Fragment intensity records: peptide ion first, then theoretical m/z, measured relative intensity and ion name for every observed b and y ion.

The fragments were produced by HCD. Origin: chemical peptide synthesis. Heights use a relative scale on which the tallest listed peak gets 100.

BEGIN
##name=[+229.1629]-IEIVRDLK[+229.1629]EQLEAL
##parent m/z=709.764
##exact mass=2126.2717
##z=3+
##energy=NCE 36
Product m/z | Height | assignment
--- | --- | ---
132.102 | 45 | y1
203.139 | 45 | y2
343.254 | 75 | b1
420.779 | 25 | b5^2
472.297 | 65 | b2
478.292 | 100 | b6^2
585.381 | 70 | b3
684.449 | 35 | b4
777.985 | 30 | b9^2
828.498 | 65 | y12^2
842.014 | 25 | b10^2
893.020 | 90 | y13^2
898.556 | 25 | b11^2
955.577 | 30 | b6
963.077 | 50 | b12^2
1068.661 | 20 | b7
1172.709 | 25 | y8
END

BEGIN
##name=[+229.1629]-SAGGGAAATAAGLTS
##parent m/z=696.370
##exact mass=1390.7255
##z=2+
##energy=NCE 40
Product m/z | Height | assignment
--- | --- | ---
106.050 | 2 | y1
207.098 | 18 | y2
317.202 | 7 | b1
388.239 | 6 | b2
445.261 | 5 | b3
502.282 | 5 | b4
559.304 | 26 | b5
630.341 | 100 | b6
701.378 | 82 | b7
772.415 | 47 | b8
873.463 | 22 | b9
944.500 | 12 | b10
1015.537 | 8 | b11
1072.558 | 11 | b12
END

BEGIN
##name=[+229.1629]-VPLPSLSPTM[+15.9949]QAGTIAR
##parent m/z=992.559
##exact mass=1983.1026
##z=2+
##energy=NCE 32
Product m/z | Height | assignment
--- | --- | ---
175.119 | 4 | y1
329.239 | 100 | b1
426.291 | 5 | b2
517.309 | 2 | y5
531.274 | 2 | y10^2
539.375 | 23 | b3
588.346 | 2 | y6
716.405 | 2 | y7
723.375 | 10 | y14^2
779.917 | 1 | y15^2
828.443 | 4 | y16^2
836.544 | 3 | b6
923.576 | 5 | b7
1061.541 | 6 | y10
1148.573 | 4 | y11
1261.657 | 1 | y12
1348.689 | 1 | y13
1445.742 | 9 | y14
1655.879 | 14 | y16
END

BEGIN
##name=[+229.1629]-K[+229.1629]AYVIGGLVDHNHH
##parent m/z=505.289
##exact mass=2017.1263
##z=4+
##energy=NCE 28
Product m/z | Height | assignment
--- | --- | ---
156.077 | 75 | y1
272.622 | 13 | y4^2
293.136 | 5 | y2
294.218 | 3 | b1^2
329.736 | 4 | b2^2
330.136 | 9 | y5^2
379.670 | 9 | y6^2
407.179 | 8 | y3
411.268 | 11 | b3^2
460.802 | 31 | b4^2
464.723 | 2 | y8^2
493.234 | 1 | y9^2
517.344 | 18 | b5^2
537.992 | 9 | b11^3
544.237 | 11 | y4
545.855 | 14 | b6^2
549.776 | 2 | y10^2
574.366 | 100 | b7^2
576.007 | 25 | b12^3
621.693 | 43 | b13^3
630.908 | 63 | b8^2
659.264 | 22 | y5
680.442 | 7 | b9^2
737.955 | 26 | b10^2
758.333 | 8 | y6
806.485 | 2 | b11^2
863.506 | 5 | b12^2
985.460 | 2 | y9
END

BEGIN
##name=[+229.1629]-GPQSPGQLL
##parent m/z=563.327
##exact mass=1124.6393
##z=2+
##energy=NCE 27
Product m/z | Height | assignment
--- | --- | ---
132.102 | 3 | y1
245.186 | 30 | y2
287.192 | 1 | b1
373.245 | 1 | y3
512.303 | 28 | b3
527.319 | 29 | y5
599.335 | 100 | b4
614.351 | 4 | y6
753.409 | 8 | b6
881.468 | 72 | b7
994.552 | 4 | b8
END

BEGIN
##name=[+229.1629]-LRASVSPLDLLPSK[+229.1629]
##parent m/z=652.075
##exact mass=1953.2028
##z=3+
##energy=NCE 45
Product m/z | Height | assignment
--- | --- | ---
250.181 | 3 | b2^2
280.684 | 9 | y3^2
329.216 | 6 | b4^2
343.254 | 4 | b1
376.276 | 36 | y1
378.750 | 3 | b5^2
422.266 | 13 | b6^2
463.308 | 48 | y2
470.793 | 12 | b7^2
499.355 | 3 | b2
527.335 | 11 | b8^2
560.361 | 88 | y3
570.393 | 1 | b3
584.848 | 100 | b9^2
641.390 | 6 | b10^2
657.424 | 4 | b4
673.445 | 8 | y4
756.493 | 4 | b5
786.529 | 2 | y5
843.525 | 12 | b6
901.556 | 1 | y6
940.578 | 2 | b7
1053.662 | 2 | b8
1168.689 | 52 | b9
1281.773 | 2 | b10
END

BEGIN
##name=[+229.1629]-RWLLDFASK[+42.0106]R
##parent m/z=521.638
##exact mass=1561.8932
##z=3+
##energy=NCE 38
Product m/z | Height | assignment
--- | --- | ---
175.119 | 18 | y1
193.639 | 6 | b1^2
286.679 | 5 | b2^2
325.685 | 1 | y5^2
343.221 | 8 | b3^2
345.224 | 3 | y2
386.271 | 10 | b1
399.763 | 6 | b4^2
432.257 | 18 | y3
457.276 | 100 | b5^2
503.294 | 28 | y4
530.811 | 11 | b6^2
566.329 | 14 | b7^2
609.845 | 13 | b8^2
650.362 | 57 | y5
685.435 | 3 | b3
694.898 | 3 | b9^2
765.389 | 27 | y6
798.519 | 1 | b4
878.473 | 9 | y7
913.546 | 4 | b5
991.557 | 3 | y8
1177.636 | 2 | y9
1218.683 | 1 | b8
END

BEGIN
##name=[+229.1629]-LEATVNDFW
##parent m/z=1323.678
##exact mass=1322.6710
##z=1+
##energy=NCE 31
Product m/z | Height | assignment
--- | --- | ---
343.254 | 17 | b1
352.166 | 1 | y2
472.297 | 40 | b2
543.334 | 35 | b3
644.382 | 61 | b4
743.450 | 32 | b5
857.493 | 22 | b6
972.520 | 100 | b7
1119.588 | 26 | b8
END

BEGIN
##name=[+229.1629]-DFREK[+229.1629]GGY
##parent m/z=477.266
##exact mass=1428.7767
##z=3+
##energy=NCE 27
Product m/z | Height | assignment
--- | --- | ---
182.081 | 4 | y1
239.103 | 2 | y2
324.687 | 2 | b3^2
345.197 | 47 | b1
469.766 | 1 | y6^2
492.266 | 2 | b2
543.301 | 100 | y7^2
653.382 | 2 | y4
782.425 | 2 | y5
END

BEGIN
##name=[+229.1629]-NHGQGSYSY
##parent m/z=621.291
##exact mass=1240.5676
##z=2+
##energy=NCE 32
Product m/z | Height | assignment
--- | --- | ---
182.081 | 29 | y1
269.113 | 53 | y2
333.680 | 32 | b4^2
344.213 | 11 | b1
362.190 | 45 | b5^2
405.706 | 100 | b6^2
481.272 | 38 | b2
487.238 | 21 | b7^2
530.754 | 37 | b8^2
538.294 | 24 | b3
666.352 | 41 | b4
723.374 | 15 | b5
810.406 | 39 | b6
973.469 | 24 | b7
END

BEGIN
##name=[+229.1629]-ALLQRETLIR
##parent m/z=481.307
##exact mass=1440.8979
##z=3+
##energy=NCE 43
Product m/z | Height | assignment
--- | --- | ---
175.119 | 100 | y1
288.203 | 13 | y2
301.207 | 60 | b1
394.243 | 3 | y6^2
401.287 | 12 | y3
406.271 | 9 | b5^2
414.291 | 91 | b2
458.272 | 1 | y7^2
470.793 | 10 | b6^2
502.335 | 23 | y4
514.814 | 3 | y8^2
521.316 | 25 | b7^2
527.375 | 30 | b3
571.356 | 5 | y9^2
577.858 | 10 | b8^2
631.377 | 16 | y5
634.400 | 4 | b9^2
655.434 | 7 | b4
1041.625 | 1 | b7
END

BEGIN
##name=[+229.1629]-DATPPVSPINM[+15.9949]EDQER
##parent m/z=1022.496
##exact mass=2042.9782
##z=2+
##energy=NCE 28
Product m/z | Height | assignment
--- | --- | ---
175.119 | 10 | y1
345.197 | 20 | b1
416.234 | 20 | b2
432.220 | 27 | y3
517.282 | 100 | b3
547.247 | 5 | y4
614.335 | 2 | b4
676.290 | 2 | y5
764.359 | 37 | y13^2
810.456 | 14 | b6
814.883 | 2 | y14^2
823.325 | 2 | y6
897.488 | 11 | b7
937.368 | 2 | y7
1107.625 | 3 | b9
1147.505 | 6 | y9
1234.537 | 9 | y10
1333.605 | 2 | y11
1430.658 | 6 | y12
1527.711 | 29 | y13
1612.773 | 3 | b13
1628.758 | 3 | y14
1699.796 | 3 | y15
END